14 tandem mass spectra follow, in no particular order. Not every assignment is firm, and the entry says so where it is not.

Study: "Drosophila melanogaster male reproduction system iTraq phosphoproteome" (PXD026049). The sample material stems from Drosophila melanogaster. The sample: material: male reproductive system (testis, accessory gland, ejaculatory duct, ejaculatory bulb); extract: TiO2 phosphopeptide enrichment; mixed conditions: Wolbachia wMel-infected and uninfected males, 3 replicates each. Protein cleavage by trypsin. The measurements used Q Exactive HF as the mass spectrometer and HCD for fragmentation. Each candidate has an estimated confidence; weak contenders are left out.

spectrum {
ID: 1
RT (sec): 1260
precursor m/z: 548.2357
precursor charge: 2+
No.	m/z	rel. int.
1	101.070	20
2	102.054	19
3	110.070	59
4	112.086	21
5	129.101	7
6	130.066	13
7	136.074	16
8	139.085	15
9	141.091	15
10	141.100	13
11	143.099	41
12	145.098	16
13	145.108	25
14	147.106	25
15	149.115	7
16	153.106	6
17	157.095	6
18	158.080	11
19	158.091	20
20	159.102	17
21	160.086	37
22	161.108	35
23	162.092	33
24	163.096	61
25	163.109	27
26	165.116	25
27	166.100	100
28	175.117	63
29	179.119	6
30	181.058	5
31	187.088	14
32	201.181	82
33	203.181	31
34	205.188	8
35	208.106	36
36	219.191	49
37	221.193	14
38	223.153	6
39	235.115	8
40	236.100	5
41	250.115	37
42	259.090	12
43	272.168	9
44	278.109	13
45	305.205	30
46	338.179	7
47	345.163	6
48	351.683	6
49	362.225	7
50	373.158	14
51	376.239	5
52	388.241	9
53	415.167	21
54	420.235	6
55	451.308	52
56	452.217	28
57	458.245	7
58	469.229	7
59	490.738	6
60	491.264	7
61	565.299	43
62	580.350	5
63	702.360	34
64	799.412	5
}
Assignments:
y1 175.117
y2 338.179
y3 452.217
y4 565.299
y5 702.360
y5++ 351.683
y6 799.412
y1-NH3 158.091
a1 102.054
H immonium 110.070
R-NH3 immonium 112.086
Y immonium 136.074
Sequence: (ac)-SS(ph)PHINYR (moderate) or (ac)-S(ph)SPHINYR (very weak)
Localization is not certain.
Source protein: Autophagy-related protein 9 (Atg9, A0A0B4KF86)
Measured neutral mass: 1094.457 Da

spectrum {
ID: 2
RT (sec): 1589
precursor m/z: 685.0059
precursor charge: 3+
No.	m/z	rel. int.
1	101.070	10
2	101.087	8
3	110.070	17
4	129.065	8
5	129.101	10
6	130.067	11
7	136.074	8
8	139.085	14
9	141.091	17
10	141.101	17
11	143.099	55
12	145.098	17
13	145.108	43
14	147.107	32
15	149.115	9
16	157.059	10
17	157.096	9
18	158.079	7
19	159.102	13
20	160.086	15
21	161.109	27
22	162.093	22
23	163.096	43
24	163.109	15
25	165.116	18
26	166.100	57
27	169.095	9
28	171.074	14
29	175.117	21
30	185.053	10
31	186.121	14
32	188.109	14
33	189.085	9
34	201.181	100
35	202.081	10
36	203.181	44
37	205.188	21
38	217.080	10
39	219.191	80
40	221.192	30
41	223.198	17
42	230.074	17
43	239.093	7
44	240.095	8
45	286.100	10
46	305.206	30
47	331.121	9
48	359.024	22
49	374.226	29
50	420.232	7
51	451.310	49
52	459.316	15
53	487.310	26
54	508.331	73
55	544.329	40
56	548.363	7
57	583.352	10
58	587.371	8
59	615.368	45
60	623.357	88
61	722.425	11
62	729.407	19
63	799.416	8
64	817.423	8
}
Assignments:
y1 451.310
y2 508.331
y3 623.357
y4 722.425
b2-H3PO4 487.310
b4-H3PO4 615.368
b5-H3PO4 729.407
Sequence: (itraq8)-S(ph)LGANSSTDNVDGK(itraq8) (strong)
Modifications: an iTRAQ 8-plex tag on the N-terminus, phosphorylation on S1 and an iTRAQ 8-plex tag on K14
Mass error: -1.3 ppm
Matched intensity: 21%
Source protein: Protein peanut (pnut, P40797)
Measured neutral mass: 2051.996 Da

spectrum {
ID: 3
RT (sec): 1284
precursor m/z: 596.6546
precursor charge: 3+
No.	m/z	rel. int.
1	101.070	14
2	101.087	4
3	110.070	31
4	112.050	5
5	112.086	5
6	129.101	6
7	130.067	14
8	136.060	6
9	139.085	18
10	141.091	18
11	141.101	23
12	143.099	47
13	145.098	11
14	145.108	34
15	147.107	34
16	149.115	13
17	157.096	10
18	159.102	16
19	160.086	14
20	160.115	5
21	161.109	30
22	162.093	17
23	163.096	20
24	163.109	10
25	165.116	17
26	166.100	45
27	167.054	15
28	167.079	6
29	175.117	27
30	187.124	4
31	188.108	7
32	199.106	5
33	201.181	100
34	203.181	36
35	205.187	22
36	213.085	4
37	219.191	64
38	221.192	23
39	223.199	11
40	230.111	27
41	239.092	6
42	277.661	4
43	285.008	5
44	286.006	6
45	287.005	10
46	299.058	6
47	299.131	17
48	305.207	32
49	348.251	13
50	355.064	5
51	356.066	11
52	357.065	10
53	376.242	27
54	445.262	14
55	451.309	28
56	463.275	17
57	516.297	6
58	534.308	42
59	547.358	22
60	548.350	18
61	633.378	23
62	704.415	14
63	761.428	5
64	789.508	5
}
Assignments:
y2 230.111
b1 376.242
b2 463.275
b3 534.308
b4 633.378
b5 704.415
b6 761.428
y2-NH3 213.085
y3-H3PO4 299.131
b2-H2O 445.262
b3-H2O 516.297
a1 348.251
cleaved tag 305.207
Sequence: (itraq8)-ASAVAGPTK(itraq8)S(ph)PN (strong)
Modifications: an iTRAQ 8-plex tag on the N-terminus, an iTRAQ 8-plex tag on K9 and phosphorylation on S10
Mass error: -1.1 ppm
Matched intensity: 21%
Source protein: LP01149p (Dmel\CG12237, Q9VWF0)
Measured neutral mass: 1786.942 Da

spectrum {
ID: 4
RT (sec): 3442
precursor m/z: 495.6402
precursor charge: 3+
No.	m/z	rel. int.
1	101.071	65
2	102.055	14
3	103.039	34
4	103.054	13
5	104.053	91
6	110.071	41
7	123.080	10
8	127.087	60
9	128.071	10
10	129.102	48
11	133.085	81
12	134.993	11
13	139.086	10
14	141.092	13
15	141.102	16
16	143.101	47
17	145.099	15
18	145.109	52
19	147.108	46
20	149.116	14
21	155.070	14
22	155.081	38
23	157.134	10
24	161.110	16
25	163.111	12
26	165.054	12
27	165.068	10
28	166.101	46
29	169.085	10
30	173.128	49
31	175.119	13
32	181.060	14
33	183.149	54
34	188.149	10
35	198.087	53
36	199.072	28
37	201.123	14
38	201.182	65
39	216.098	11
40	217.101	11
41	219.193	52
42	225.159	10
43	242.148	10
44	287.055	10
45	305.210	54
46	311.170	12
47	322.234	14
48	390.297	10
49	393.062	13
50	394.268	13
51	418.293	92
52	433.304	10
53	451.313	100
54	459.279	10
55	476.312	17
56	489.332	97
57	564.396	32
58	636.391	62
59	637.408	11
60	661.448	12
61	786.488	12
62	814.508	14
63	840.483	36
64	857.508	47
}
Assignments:
y1 451.313
y2 564.396
y3 661.448
b1 418.293
b2 489.332
b3 636.391
y1-H2O 433.304
a1 390.297
M immonium 104.053
cleaved tag 305.210
Sequence: (itraq8)-LAFMGPLK(itraq8) (very strong)
Modifications: an iTRAQ 8-plex tag on the N-terminus and an iTRAQ 8-plex tag on K8
Mass error: -3.9 ppm
Matched intensity: 29%
Measured neutral mass: 1483.899 Da

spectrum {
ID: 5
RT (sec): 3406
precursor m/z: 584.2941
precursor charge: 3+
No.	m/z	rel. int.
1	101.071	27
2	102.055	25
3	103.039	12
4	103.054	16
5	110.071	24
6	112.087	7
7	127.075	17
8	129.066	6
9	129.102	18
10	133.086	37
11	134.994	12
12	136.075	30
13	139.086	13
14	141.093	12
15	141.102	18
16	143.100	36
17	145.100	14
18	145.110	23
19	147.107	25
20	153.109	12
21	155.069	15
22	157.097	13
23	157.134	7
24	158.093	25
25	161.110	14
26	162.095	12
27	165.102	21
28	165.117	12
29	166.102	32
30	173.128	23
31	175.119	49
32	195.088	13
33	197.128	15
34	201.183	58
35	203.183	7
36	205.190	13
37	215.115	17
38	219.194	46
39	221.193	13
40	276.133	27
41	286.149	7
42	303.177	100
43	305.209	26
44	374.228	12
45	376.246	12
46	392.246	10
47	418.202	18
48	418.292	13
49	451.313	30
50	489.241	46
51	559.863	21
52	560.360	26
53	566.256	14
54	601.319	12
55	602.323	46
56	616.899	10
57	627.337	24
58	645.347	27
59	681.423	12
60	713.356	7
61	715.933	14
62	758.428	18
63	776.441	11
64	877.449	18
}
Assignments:
y1 175.119
y3 303.177
y4 418.202
y5 489.241
y6 602.323
y8 877.449
b1 392.246
y1-NH3 158.093
y2-NH3 215.115
y3-NH3 286.149
y7-NH3 713.356
b5-H3PO4 776.441
Q immonium 101.071
R-NH3 immonium 112.087
Sequence: (itraq8)-SST(ph)TIFQLADAGR (weak) or (itraq8)-SS(ph)TTIFQLADAGR (very weak) or (itraq8)-SSTT(ph)IFQLADAGR (very weak)
Localization is not certain.
Source protein: IP21505p (Dmel\CG11369, Q9I7W4)
Measured neutral mass: 1749.860 Da

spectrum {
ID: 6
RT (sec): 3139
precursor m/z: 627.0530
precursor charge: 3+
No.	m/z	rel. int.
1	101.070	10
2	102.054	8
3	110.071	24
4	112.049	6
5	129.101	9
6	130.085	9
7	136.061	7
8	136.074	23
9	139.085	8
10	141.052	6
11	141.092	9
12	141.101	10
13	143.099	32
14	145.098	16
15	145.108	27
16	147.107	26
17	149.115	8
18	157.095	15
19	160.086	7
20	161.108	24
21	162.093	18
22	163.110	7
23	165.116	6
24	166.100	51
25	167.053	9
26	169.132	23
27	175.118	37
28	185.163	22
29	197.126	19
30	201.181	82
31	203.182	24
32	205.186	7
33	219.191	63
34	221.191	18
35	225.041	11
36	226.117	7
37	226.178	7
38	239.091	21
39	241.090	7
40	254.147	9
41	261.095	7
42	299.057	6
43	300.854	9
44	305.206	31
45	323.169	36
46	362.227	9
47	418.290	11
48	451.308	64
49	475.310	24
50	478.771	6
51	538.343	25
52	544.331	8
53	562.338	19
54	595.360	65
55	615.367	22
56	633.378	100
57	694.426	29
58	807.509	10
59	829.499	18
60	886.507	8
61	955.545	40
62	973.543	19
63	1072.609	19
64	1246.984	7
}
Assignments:
y1 451.308
y2 538.343
y3 595.360
y4 694.426
y5 807.509
b1 362.227
b2 475.310
b3 562.338
b4 633.378
b6 829.499
b7 886.507
b8 973.543
b9 1072.609
b3-H2O 544.331
b4-H2O 615.367
int. PVG 254.147
cleaved tag 305.206
Sequence: (itraq8)-GLSAPVGSVLVGSK(itraq8) (very strong)
Modifications: an iTRAQ 8-plex tag on the N-terminus and an iTRAQ 8-plex tag on K14
Mass error: -1.5 ppm
Matched intensity: 36%
Source protein: LD34157p (Dmel\CG10184, Q9VCK6)
Measured neutral mass: 1878.137 Da

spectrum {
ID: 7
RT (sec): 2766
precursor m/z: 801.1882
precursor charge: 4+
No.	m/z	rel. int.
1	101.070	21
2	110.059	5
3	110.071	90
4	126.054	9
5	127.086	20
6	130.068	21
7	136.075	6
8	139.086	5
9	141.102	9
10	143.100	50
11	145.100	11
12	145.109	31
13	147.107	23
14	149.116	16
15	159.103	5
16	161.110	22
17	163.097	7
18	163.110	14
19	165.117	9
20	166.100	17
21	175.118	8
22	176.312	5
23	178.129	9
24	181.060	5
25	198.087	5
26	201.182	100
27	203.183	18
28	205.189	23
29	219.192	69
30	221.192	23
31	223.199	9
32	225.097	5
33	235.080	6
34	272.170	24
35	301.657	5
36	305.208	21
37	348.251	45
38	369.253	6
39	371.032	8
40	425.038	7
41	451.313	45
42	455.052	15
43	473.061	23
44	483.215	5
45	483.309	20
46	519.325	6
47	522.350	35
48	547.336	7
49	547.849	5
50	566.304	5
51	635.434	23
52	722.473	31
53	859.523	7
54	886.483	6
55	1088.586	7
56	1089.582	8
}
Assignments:
y1 451.313
y2 522.350
y3 635.434
y4 722.473
y5 859.523
y7 1088.586
b1++ 369.253
b3++ 483.309
b5++ 547.336
Q immonium 101.070
H immonium 110.071
cleaved tag 305.208
y7 isotope 1089.582
Sequence: (itraq8)-K(itraq8)IDAGLS(ph)ASQQNLVDNHSIAK(itraq8) (weak) or (itraq8)-K(itraq8)IDAGLSAS(ph)QQNLVDNHSIAK(itraq8) (very weak)
Localization is not certain.
Source protein: Spectrin alpha chain (alpha-Spec, P13395)
Measured neutral mass: 3200.724 Da

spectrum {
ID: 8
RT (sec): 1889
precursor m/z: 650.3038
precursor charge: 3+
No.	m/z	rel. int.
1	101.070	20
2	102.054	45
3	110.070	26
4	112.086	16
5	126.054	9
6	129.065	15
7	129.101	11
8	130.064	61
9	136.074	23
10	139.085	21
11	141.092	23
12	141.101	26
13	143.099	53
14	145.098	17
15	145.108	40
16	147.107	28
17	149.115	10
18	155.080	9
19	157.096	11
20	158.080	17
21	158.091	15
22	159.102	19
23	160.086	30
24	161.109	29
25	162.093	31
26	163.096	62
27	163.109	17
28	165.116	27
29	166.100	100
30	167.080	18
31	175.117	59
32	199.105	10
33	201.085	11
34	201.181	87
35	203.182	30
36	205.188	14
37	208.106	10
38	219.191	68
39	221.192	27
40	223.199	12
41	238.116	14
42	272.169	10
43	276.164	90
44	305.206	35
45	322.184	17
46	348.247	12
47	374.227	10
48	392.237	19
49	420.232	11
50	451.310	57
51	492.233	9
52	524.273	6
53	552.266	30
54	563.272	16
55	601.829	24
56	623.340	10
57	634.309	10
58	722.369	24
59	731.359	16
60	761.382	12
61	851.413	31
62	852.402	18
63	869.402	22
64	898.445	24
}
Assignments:
y1 175.117
y2 276.164
y4 492.233
y5 563.272
y6 634.309
y7 731.359
b1 392.237
b2 552.266
b4 722.369
b5 851.413
y1-NH3 158.091
a2 524.273
a3 623.340
E immonium 102.054
R-NH3 immonium 112.086
cleaved tag 305.206
Sequence: (itraq8)-SC(cam)VAEISS(ph)PAATDTR (moderate) or (itraq8)-SC(cam)VAEIS(ph)SPAATDTR (very weak)
Localization is not certain.
Source protein: Microcephalin, isoform D (MCPH1, E1JH39)
Measured neutral mass: 1947.890 Da

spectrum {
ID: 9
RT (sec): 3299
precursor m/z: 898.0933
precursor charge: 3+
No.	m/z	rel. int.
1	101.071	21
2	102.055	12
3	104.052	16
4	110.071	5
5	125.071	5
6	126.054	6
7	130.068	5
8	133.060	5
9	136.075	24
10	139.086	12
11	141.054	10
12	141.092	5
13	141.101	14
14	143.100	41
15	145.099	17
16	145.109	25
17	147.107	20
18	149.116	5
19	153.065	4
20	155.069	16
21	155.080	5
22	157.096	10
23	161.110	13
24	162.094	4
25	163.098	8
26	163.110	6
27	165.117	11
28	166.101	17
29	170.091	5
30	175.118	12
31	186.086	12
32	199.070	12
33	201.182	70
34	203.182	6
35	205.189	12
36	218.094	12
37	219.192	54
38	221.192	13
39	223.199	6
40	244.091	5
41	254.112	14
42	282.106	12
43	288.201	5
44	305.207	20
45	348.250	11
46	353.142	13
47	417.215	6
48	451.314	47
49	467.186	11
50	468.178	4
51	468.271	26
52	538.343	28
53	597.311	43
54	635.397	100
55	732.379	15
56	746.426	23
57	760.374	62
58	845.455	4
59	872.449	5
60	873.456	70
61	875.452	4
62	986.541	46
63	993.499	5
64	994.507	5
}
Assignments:
y1 451.314
y2 538.343
y3 635.397
y6 993.499
b1 468.271
b2 597.311
b3 760.374
b4 873.456
b5 986.541
y4-NH3 746.426
a3 732.379
int. AN 186.086
int. DQ 244.091
Q immonium 101.071
E immonium 102.055
M immonium 104.052
Y immonium 136.075
cleaved tag 305.207
y6 isotope 994.507
Sequence: (itraq8)-YEYIITS(ph)EANMDDQPSK(itraq8) (moderate) or (itraq8)-YEYIIT(ph)SEANMDDQPSK(itraq8) (very weak)
Localization is not certain.
Source protein: Trehalase (CG6262, Q6NN99)
Measured neutral mass: 2691.258 Da

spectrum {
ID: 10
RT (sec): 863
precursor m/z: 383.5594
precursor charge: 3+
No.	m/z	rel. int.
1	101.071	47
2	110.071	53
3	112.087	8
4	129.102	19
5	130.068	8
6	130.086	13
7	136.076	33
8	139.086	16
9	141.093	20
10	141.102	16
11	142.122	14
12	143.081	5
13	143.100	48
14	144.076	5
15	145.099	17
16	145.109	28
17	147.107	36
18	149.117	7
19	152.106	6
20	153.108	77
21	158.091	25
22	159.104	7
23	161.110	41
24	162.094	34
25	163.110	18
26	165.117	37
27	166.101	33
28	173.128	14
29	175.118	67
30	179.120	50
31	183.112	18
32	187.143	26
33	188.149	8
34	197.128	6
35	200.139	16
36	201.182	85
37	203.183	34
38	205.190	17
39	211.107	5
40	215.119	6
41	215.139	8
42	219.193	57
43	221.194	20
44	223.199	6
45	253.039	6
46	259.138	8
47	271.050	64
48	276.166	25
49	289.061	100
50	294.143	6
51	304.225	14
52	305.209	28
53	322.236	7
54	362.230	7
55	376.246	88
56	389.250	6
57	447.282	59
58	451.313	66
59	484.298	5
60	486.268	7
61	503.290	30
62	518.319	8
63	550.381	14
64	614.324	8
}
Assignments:
y1 175.118
y2 276.166
y3 389.250
y4 503.290
b1 376.246
b2 447.282
b3 518.319
y1-NH3 158.091
y2-NH3 259.138
y4-NH3 486.268
y5-NH3 614.324
Q immonium 101.071
R-NH3 immonium 112.087
cleaved tag 305.209
Sequence: (itraq8)-AAAQNLTR (very strong)
Modifications: an iTRAQ 8-plex tag on the N-terminus
Mass error: -4.6 ppm
Matched intensity: 25%
Measured neutral mass: 1147.656 Da

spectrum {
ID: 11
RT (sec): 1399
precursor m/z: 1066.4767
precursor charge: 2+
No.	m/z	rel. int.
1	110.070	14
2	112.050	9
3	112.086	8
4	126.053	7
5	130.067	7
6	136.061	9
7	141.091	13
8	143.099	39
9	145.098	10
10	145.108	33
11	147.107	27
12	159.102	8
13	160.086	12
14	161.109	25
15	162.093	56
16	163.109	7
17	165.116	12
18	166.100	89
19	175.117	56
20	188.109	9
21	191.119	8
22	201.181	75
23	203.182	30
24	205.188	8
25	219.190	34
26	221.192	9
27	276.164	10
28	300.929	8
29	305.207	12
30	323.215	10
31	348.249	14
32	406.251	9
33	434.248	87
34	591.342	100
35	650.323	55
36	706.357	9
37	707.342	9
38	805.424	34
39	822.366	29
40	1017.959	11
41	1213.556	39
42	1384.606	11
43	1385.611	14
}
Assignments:
y1 175.117
y2 276.164
y5 591.342
y6 706.357
y7 805.424
b1 434.248
b3 650.323
b4 707.342
y11-H3PO4 1213.556
a1 406.251
H immonium 110.070
R-NH3 immonium 112.086
cleaved tag 305.207
Sequence: (itraq8)-ETDGNS(ph)HSDVDTLTTR (weak) or (itraq8)-ETDGNSHS(ph)DVDTLTTR (very weak)
Localization is not certain.
Source protein: Protein transport protein Sec31A (Sec31, A0A0B4LEZ1)
Measured neutral mass: 2130.939 Da

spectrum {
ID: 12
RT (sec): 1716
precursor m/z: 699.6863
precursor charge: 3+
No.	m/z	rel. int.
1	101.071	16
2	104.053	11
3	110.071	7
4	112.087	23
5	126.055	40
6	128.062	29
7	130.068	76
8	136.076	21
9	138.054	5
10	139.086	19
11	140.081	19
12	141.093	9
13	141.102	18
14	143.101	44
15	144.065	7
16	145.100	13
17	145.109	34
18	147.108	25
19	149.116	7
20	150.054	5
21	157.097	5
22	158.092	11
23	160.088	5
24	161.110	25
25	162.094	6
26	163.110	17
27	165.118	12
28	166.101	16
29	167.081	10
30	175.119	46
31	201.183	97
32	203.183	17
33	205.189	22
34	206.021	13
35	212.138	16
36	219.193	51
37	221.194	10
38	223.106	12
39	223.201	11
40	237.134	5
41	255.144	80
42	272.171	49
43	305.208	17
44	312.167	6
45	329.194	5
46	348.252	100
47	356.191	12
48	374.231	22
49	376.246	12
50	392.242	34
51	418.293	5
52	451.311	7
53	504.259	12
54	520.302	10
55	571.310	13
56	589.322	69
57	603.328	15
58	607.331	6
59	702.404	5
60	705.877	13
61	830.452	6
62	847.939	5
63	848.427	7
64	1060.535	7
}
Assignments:
y1 175.119
y2 272.171
y4 504.259
y5 603.328
y7 830.452
y9 1060.535
y12++ 705.877
b1 392.242
b2 520.302
y1-NH3 158.092
y2-NH3 255.144
y3-NH3 356.191
b3-H3PO4 589.322
Q immonium 101.071
M immonium 104.053
R-NH3 immonium 112.087
Sequence: (itraq8)-SQS(ph)PPRTEQVVMTPR (very strong)
Modifications: an iTRAQ 8-plex tag on the N-terminus and phosphorylation on S3
Mass error: -1.0 ppm
Matched intensity: 31%
Source protein: Uncharacterized protein, isoform G (Dmel\CG12065, A0A6H2EDG9)
Measured neutral mass: 2096.037 Da

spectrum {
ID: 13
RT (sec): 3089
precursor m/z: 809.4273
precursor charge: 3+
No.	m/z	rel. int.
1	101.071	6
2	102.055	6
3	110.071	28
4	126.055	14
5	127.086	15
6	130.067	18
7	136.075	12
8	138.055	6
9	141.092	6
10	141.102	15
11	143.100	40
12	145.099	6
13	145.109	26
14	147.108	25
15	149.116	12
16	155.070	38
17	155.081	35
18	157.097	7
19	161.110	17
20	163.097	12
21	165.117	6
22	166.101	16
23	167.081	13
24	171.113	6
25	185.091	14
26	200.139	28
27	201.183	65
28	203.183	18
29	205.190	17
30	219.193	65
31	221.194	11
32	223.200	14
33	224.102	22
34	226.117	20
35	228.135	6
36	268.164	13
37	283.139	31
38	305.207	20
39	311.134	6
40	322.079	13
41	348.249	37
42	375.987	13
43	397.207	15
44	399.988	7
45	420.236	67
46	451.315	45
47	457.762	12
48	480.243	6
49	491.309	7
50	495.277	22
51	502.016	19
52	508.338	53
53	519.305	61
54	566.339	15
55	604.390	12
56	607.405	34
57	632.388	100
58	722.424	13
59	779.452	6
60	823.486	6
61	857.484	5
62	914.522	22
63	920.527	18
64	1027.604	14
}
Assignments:
y1 451.315
y2 508.338
y3 607.405
y4 722.424
y5 823.486
y6 920.527
b1 420.236
b2 519.305
b3 632.388
b5 857.484
b6 914.522
b7 1027.604
y7-H2O++ 495.277
a2 491.309
a3 604.390
int. PQG 283.139
int. S(ph)PG 322.079
Q immonium 101.071
Sequence: (itraq8)-DVLPQGLAS(ph)PGSPTDVGK(itraq8) (moderate) or (itraq8)-DVLPQGLASPGS(ph)PTDVGK(itraq8) (very weak)
Localization is not certain.
Source protein: X11L, isoform F (X11L, X2JE74)
Measured neutral mass: 2425.260 Da

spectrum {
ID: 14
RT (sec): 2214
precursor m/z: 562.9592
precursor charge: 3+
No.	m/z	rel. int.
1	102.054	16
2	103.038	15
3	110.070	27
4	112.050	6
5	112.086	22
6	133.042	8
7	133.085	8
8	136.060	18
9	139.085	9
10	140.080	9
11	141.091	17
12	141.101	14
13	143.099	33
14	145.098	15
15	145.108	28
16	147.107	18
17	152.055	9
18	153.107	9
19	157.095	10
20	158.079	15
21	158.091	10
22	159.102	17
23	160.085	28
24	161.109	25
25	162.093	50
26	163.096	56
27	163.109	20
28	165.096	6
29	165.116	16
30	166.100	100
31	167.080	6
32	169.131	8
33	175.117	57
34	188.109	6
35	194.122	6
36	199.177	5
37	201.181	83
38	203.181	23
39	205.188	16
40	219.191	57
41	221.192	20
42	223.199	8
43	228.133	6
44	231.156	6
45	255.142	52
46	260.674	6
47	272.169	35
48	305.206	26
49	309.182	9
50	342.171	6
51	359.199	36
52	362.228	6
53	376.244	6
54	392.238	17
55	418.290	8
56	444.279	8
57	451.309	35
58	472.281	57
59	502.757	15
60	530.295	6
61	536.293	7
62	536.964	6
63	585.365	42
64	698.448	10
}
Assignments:
y1 175.117
y2 272.169
y3 359.199
y4 472.281
y5 585.365
y6 698.448
b1++ 231.156
y1-NH3 158.091
y2-NH3 255.142
y3-NH3 342.171
y4-NH3++ 228.133
b3-H3PO4++ 309.182
b6-H3PO4++ 502.757
prec-H3PO4+++ 530.295
R-NH3 immonium 112.086
C(cam) immonium 133.042
Sequence: (itraq8)-RSS(ph)C(cam)NLLLSPR (weak) or (itraq8)-RS(ph)SC(cam)NLLLSPR (very weak)
Localization is not certain.
Source protein: GH25257p (Dmel\CG6470, Q9VWT2)
Measured neutral mass: 1685.856 Da